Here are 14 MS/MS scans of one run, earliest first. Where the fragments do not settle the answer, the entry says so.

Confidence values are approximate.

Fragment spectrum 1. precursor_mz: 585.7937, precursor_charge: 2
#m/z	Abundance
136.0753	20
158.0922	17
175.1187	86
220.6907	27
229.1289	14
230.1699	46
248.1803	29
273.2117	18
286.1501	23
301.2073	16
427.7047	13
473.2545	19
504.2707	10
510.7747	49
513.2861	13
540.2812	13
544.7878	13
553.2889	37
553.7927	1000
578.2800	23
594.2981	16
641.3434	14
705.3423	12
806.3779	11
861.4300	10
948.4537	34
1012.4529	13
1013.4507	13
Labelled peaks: y1+ at 175.1187; y5+ at 594.2981; b1+ at 301.2073; b4+ at 705.3423; y1-NH3+ at 158.0922; y2-NH3+ at 229.1289; y3-NH3+ at 286.1501; y7-CH4SO+ at 806.3779; b3-CH4SO+ at 513.2861; b4-CH4SO+ at 641.3434; b6-CH4SO+ at 861.4300; a1+ at 273.2117; precursor-CH4SO++ at 553.7927; imm. Y at 136.0753; tag ion at 230.1699
Rank 1: (tmt)-AM(ox)EQYGAR
Confidence: 90%
PTMs: a TMT 6/10/11-plex tag on the N-terminus and oxidation on M2
Organism: Oceanidesulfovibrio marinus
Residues the ladder does not order: M2-E3, Y5-A7

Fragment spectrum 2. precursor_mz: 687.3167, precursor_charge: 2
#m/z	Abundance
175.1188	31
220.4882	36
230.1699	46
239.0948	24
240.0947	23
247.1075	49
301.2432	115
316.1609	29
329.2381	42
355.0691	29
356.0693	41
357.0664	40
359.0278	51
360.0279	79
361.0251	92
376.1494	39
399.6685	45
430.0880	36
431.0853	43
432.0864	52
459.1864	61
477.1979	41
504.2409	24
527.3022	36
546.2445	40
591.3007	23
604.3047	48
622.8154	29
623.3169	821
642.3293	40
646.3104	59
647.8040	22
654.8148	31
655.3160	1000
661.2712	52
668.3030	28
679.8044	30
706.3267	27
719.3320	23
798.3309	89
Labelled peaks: y1+ at 175.1188; y6+ at 668.3030; b1+ at 329.2381; b3+ at 591.3007; b4+ at 706.3267; y3-NH3+ at 316.1609; y5-NH3+ at 504.2409; y6-CH4SO+ at 604.3047; y7-CH4SO+ at 719.3320; b3-CH4SO+ at 527.3022; b4-CH4SO+ at 642.3293; a1+ at 301.2432; precursor-CH4SO++ at 655.3160; tag ion at 230.1699
Rank 1: (tmt)-VM(ox)DDM(ox)TSTGR
Confidence: 90%
PTMs: a TMT 6/10/11-plex tag on the N-terminus, oxidation on M2 and oxidation on M5
Organism: Oceanidesulfovibrio marinus
Residues the ladder does not order: M2-D3, M5-G9

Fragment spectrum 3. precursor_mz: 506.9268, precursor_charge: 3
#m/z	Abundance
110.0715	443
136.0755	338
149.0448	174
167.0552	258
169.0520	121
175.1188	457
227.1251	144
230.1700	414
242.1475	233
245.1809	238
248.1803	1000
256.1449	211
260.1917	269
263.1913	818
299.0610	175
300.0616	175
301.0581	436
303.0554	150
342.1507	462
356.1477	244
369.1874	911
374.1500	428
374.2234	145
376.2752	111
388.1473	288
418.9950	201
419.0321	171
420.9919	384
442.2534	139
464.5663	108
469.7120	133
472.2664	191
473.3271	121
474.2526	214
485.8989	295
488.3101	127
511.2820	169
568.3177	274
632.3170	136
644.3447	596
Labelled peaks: y1+ at 175.1188; b2+ at 374.2234; b3+ at 511.2820; b3++ at 256.1449; imm. H at 110.0715; imm. Y at 136.0755; tag ion at 230.1700
Rank 1: (tmt)-SGHYDGTIFHR
Confidence: 90%
PTMs: a TMT 6/10/11-plex tag on the N-terminus
Organism: Oceanidesulfovibrio marinus
Residues the ladder does not order: S1-G2, Y4-H10

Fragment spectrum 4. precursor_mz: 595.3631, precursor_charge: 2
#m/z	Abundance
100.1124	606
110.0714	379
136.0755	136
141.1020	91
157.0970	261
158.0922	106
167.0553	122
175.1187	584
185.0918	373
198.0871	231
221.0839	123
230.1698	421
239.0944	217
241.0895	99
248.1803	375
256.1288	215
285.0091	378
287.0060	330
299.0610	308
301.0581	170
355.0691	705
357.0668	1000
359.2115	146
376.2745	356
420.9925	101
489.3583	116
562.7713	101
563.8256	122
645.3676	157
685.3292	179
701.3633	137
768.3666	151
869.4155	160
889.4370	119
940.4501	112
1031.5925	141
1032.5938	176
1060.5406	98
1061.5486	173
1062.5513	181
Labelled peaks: y1+ at 376.2745; y2+ at 489.3583; b1+ at 359.2115; b5+ at 701.3633; tag ion at 230.1698
Rank 1: (tmt)-EAAAEIK(tmt)
Confidence: 60%
Other possibilities: (tmt)-EAAAELK(tmt) - 30%
The sequence fits with Ile and with Leu.

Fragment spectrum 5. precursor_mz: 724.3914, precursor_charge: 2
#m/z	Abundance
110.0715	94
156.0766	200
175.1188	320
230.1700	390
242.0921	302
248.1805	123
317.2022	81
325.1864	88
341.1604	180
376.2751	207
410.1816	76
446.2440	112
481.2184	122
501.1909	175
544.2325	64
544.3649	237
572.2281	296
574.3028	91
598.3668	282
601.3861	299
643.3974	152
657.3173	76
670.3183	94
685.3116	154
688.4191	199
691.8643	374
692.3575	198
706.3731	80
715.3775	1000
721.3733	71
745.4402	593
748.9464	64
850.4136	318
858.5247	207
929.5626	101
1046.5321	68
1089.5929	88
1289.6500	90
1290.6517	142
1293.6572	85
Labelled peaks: y1+ at 175.1188; y5+ at 598.3668; b1+ at 317.2022; b2+ at 446.2440; b3+ at 574.3028; b4+ at 721.3733; b5+ at 850.4136; b7+ at 1046.5321; internal-PVQ at 325.1864; tag ion at 230.1700
Rank 1: (tmt)-SEQFEPVQVR
Confidence: 99%
PTMs: a TMT 6/10/11-plex tag on the N-terminus
Residues the ladder does not order: P6-V7, Q8-V9

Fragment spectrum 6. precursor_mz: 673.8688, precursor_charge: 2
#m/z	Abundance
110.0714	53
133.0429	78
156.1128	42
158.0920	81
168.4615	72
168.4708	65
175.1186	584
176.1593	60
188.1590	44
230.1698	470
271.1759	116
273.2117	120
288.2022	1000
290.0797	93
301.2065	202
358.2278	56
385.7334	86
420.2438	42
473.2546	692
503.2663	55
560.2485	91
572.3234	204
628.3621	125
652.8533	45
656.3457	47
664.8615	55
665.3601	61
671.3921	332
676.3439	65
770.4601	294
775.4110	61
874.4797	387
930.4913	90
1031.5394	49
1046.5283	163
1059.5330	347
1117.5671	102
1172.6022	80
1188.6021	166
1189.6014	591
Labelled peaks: y1+ at 175.1186; y2+ at 288.2022; y5+ at 676.3439; y6+ at 775.4110; y7+ at 874.4797; y9+ at 1046.5283; b1+ at 301.2065; b2+ at 358.2278; b3+ at 473.2546; b4+ at 572.3234; b5+ at 671.3921; b6+ at 770.4601; b7+ at 930.4913; b8+ at 1059.5330; y1-NH3+ at 158.0920; y2-NH3+ at 271.1759; y4-NH3+ at 560.2485; a1+ at 273.2117; a8+ at 1031.5394; precursor-H2O++ at 664.8615; precursor-NH3++ at 665.3601; internal-C(cam)E at 290.0797; imm. C(cam) at 133.0429; tag ion at 230.1698
Rank 1: (tmt)-AGDVVVC(cam)EIR
Confidence: 99%
PTMs: a TMT 6/10/11-plex tag on the N-terminus and carbamidomethylation on C7
Residues the ladder does not order: none

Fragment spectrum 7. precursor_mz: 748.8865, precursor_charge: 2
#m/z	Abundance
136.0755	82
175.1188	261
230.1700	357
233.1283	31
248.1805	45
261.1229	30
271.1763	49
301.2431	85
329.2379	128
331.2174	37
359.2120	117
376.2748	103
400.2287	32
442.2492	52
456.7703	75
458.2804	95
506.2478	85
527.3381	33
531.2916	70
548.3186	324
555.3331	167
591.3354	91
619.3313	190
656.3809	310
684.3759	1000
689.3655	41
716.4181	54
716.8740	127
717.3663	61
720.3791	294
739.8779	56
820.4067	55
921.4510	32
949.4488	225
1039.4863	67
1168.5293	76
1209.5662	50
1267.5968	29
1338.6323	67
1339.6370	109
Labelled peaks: y1+ at 175.1188; y4+ at 548.3186; y9+ at 1039.4863; y10+ at 1168.5293; b1+ at 329.2379; b2+ at 458.2804; b5+ at 689.3655; b6+ at 820.4067; b7+ at 949.4488; b9+ at 1209.5662; y2-NH3+ at 271.1763; y4-NH3+ at 531.2916; a1+ at 301.2431; a7+ at 921.4510; precursor-H2O++ at 739.8779; imm. Y at 136.0755; tag ion at 230.1700
Rank 1: (tmt)-VEGSSMEPYIR
Confidence: 99%
PTMs: a TMT 6/10/11-plex tag on the N-terminus
Organism: Oceanidesulfovibrio marinus
Residues the ladder does not order: G3-S5, P8-Y9

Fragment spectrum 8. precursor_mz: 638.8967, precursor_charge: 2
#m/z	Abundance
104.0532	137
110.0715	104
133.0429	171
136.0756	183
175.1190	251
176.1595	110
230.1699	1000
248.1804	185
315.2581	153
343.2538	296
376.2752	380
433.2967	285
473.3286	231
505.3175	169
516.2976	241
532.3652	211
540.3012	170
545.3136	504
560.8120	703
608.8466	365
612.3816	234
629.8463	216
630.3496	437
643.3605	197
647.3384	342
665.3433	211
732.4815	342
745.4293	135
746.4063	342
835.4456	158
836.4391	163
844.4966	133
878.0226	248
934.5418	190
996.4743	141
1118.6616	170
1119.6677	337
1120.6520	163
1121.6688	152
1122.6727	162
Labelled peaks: y1+ at 376.2752; y2+ at 433.2967; y3+ at 532.3652; y5+ at 732.4815; y7+ at 934.5418; b1+ at 343.2538; b3+ at 545.3136; b5+ at 745.4293; b6+ at 844.4966; a1+ at 315.2581; tag ion at 230.1699
Rank 1: (tmt)-LSDSIVGK(tmt)
Confidence: 99%
PTMs: a TMT 6/10/11-plex tag on the N-terminus and a TMT 6/10/11-plex tag on K8
Organism: Oceanidesulfovibrio marinus
Residues the ladder does not order: S2-D3, S4-I5

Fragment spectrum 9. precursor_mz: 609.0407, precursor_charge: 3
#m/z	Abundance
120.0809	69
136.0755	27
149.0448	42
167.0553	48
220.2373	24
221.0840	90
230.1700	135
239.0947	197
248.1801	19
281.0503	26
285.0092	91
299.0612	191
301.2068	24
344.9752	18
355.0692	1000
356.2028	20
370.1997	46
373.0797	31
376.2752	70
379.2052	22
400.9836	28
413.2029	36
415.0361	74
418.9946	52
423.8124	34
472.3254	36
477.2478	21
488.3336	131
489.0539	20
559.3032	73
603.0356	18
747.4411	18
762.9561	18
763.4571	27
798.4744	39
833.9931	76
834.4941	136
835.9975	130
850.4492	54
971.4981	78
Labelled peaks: y1+ at 376.2752; y3++ at 423.8124; y4++ at 488.3336; y9++ at 762.9561; b1+ at 301.2068; b6+ at 850.4492; precursor-H2O+++ at 603.0356; imm. Y at 136.0755; tag ion at 230.1700; y9++ isotope at 763.4571
Rank 1: (tmt)-ASAYLDELK(tmt)K(tmt)
Confidence: 90%
PTMs: a TMT 6/10/11-plex tag on the N-terminus, a TMT 6/10/11-plex tag on K9 and a TMT 6/10/11-plex tag on K10
Organism: Oceanidesulfovibrio marinus
Residues the ladder does not order: S2-D6, L8-K9

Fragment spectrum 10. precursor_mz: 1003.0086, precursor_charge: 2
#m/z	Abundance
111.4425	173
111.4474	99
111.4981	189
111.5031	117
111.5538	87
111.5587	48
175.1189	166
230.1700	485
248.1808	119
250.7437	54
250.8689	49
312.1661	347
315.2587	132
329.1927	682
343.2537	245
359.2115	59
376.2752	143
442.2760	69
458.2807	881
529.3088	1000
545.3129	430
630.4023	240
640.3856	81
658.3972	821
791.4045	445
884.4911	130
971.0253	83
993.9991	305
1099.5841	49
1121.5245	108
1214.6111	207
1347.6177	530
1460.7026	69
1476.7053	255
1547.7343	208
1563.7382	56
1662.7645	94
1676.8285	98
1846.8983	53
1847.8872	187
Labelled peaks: y1+ at 175.1189; y3+ at 329.1927; y4+ at 442.2760; y5+ at 529.3088; y7+ at 791.4045; y10+ at 1121.5245; y12+ at 1347.6177; y13+ at 1460.7026; y14+ at 1547.7343; y15+ at 1662.7645; b1+ at 343.2537; b2+ at 458.2807; b3+ at 545.3129; b4+ at 658.3972; b6+ at 884.4911; b8+ at 1099.5841; b9+ at 1214.6111; b11+ at 1476.7053; b12+ at 1563.7382; b13+ at 1676.8285; y3-NH3+ at 312.1661; b4-H2O+ at 640.3856; a1+ at 315.2587; a4+ at 630.4023; precursor-H2O++ at 993.9991; tag ion at 230.1700
Rank 1: (tmt)-LDSLPESQDFDSIPGR
Confidence: 99%
PTMs: a TMT 6/10/11-plex tag on the N-terminus
Organism: Oceanidesulfovibrio marinus
Residues the ladder does not order: P5-E6, S7-Q8, F10-D11, P14-G15

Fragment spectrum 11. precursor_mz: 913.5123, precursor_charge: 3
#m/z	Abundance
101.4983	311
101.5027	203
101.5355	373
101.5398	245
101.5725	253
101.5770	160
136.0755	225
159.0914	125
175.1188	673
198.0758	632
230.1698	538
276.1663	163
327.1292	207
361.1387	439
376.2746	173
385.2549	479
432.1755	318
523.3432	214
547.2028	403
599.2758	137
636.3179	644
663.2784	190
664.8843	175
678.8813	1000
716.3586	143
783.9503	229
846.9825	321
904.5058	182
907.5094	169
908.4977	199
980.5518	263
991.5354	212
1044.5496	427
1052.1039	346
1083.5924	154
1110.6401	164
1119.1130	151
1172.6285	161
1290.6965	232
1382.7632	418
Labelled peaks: y1+ at 175.1188; y11+ at 1172.6285; y13+ at 1382.7632; y17++ at 1052.1039; b4+ at 636.3179; b8++ at 678.8813; b10++ at 783.9503; b14++ at 991.5354; b16++ at 1083.5924; b17++ at 1119.1130; precursor-H2O+++ at 907.5094; imm. Y at 136.0755; tag ion at 230.1698
Rank 1: (tmt)-GAYDYLSK(tmt)PLSAQELAAVVER
Confidence: 90%
PTMs: a TMT 6/10/11-plex tag on the N-terminus and a TMT 6/10/11-plex tag on K8
Organism: Oceanidesulfovibrio marinus
Residues the ladder does not order: G1-D4, Y5-K8, P9-L10, S11-E14, L15-A16, V18-E20

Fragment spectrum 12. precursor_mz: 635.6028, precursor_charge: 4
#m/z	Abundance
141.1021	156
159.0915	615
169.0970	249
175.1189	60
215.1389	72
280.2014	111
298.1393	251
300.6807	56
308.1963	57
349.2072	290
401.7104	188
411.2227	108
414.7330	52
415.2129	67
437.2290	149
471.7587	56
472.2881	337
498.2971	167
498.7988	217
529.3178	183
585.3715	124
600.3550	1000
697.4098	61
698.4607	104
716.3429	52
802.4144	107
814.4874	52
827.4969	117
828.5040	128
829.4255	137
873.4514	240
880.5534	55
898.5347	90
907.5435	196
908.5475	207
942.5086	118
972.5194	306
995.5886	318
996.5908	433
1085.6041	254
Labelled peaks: y5++ at 414.7330; b6+ at 814.4874
Rank 1: (tmt)-ALLTDAVASLVDTPDPAM(ox)HK(tmt)
Confidence: 60%
Likely interfering peptide: (tmt)-EAVAPPIPAELLPTVR, charge 3, m/z 634.71; its peaks: y1+ at 175.1189; y4+ at 472.2881; b3+ at 529.3178; y5+ at 585.3715; b4+ at 600.3550; b5+ at 697.4098; y6+ at 698.4607; y7+ at 827.4969; y8+ at 898.5347; b7+ at 907.5435; y9+ at 995.5886

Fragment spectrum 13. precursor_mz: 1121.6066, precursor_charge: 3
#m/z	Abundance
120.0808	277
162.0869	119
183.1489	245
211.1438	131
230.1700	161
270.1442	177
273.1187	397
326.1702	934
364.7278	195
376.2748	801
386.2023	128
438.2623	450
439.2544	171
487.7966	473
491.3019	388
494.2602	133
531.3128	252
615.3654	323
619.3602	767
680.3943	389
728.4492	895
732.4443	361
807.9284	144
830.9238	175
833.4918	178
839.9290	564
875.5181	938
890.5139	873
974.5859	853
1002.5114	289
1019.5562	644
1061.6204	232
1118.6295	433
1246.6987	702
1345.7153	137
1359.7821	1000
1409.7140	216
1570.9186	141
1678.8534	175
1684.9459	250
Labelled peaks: y1+ at 376.2748; y2+ at 491.3019; y3+ at 619.3602; y4+ at 732.4443; y5+ at 833.4918; y6+ at 890.5139; y7+ at 1019.5562; y11+ at 1409.7140; y14+ at 1678.8534; y14++ at 839.9290; y17++ at 1002.5114; b4+ at 615.3654; b5+ at 728.4492; b6+ at 875.5181; b7+ at 974.5859; b8+ at 1061.6204; b9+ at 1118.6295; b10+ at 1246.6987; b11+ at 1359.7821; b14+ at 1684.9459; y11-CH4SO+ at 1345.7153; y14-CH4SO++ at 807.9284; y14-H2O++ at 830.9238; internal-LP-CO at 183.1489; internal-LP at 211.1438; internal-PAT at 270.1442; internal-SGQ at 273.1187; internal-PID at 326.1702; internal-SGQL at 386.2023; internal-LPID at 439.2544; internal-PIDPA at 494.2602; imm. F at 120.0808; tag ion at 230.1700
Rank 1: (tmt)-TGNLLFVSGQLPIDPATGSM(ox)VEGTIQDK(tmt)
Confidence: 99%
PTMs: a TMT 6/10/11-plex tag on the N-terminus, oxidation on M20 and a TMT 6/10/11-plex tag on K28
Residues the ladder does not order: T1-L4, P12-D14, P15-T17, G18-V21

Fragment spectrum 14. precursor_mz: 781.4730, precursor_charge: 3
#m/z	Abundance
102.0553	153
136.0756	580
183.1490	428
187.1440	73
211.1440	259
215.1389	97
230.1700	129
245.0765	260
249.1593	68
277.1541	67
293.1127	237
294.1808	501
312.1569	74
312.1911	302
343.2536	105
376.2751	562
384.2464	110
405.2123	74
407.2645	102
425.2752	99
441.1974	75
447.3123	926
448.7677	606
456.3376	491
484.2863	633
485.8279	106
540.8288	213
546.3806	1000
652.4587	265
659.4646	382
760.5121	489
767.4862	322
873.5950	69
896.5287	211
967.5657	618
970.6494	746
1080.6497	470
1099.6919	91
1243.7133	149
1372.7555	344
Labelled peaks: y1+ at 376.2751; y2+ at 447.3123; y3+ at 546.3806; y4+ at 659.4646; y5+ at 760.5121; y6+ at 873.5950; y7+ at 970.6494; y7++ at 485.8279; y8+ at 1099.6919; b1+ at 343.2536; b2+ at 456.3376; b4+ at 652.4587; b5+ at 767.4862; b6+ at 896.5287; b7+ at 967.5657; b8+ at 1080.6497; b9+ at 1243.7133; b10+ at 1372.7555; internal-IP-CO at 183.1490; internal-IT-CO at 187.1440; internal-IP at 211.1440; internal-IT at 215.1389; internal-DE at 245.0765; internal-LY-CO at 249.1593; internal-LY at 277.1541; internal-YE at 293.1127; internal-PIT-H2O at 294.1808; internal-PVD at 312.1569; internal-PIT at 312.1911; internal-PITI at 425.2752; internal-PVDE at 441.1974; imm. E at 102.0553; imm. Y at 136.0756; tag ion at 230.1700
Rank 1: (tmt)-IIPVDEALYEPITIVAK(tmt)
Confidence: 99%
PTMs: a TMT 6/10/11-plex tag on the N-terminus and a TMT 6/10/11-plex tag on K17
Organism: Oceanidesulfovibrio marinus
Residues the ladder does not order: P3-V4

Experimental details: Sample species: Oceanidesulfovibrio marinus. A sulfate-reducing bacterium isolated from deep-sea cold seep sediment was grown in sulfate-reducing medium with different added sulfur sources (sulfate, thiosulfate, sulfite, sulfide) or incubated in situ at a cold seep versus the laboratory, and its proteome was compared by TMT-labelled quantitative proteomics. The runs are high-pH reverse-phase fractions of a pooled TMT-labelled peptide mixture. Enzyme used for proteolysis: trypsin. Instrument: Q Exactive Plus, HCD.